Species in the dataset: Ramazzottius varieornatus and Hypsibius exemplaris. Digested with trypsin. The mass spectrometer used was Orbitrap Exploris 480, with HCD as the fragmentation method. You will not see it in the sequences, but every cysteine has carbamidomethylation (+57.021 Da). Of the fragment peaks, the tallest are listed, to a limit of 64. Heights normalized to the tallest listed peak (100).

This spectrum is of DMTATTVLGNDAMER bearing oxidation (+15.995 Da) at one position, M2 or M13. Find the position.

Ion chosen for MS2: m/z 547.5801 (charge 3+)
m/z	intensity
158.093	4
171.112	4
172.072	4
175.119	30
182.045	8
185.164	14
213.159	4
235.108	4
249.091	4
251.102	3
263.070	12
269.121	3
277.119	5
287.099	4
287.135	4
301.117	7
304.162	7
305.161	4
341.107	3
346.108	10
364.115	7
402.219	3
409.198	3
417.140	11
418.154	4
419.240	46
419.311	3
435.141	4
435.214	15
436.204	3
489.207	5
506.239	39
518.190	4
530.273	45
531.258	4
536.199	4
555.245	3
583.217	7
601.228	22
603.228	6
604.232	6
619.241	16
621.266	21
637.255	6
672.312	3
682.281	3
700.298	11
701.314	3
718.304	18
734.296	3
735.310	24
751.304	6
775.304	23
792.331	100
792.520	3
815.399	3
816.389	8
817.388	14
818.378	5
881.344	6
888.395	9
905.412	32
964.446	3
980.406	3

M2 bears the modification, and the peptide is DM[Oxidation]TATTVLGNDAMER. What is seen for y4 at 506.239, y7 at 792.331 and y8 at 905.412 fits M2 and does not fit M13.

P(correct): 0.99
Fragment matches:
158.093: y1-NH3
171.112: internal-LG
172.072: internal-GN
175.119: y1
185.164: internal-VL-CO
213.159: internal-VL
249.091: internal-M[Oxidation]T
263.070: b2
287.099: internal-GND
287.135: y2-NH3
301.117: internal-NDA
304.162: y2
346.108: b3-H2O
364.115: b3
417.140: b4-H2O
489.207: y4-NH3
506.239: y4
518.190: b5-H2O
536.199: b5
604.232: y5-NH3
619.241: b6-H2O
621.266: y5
637.255: b6
718.304: b7-H2O
735.310: y6
775.304: y7-NH3
792.331: y7
905.412: y8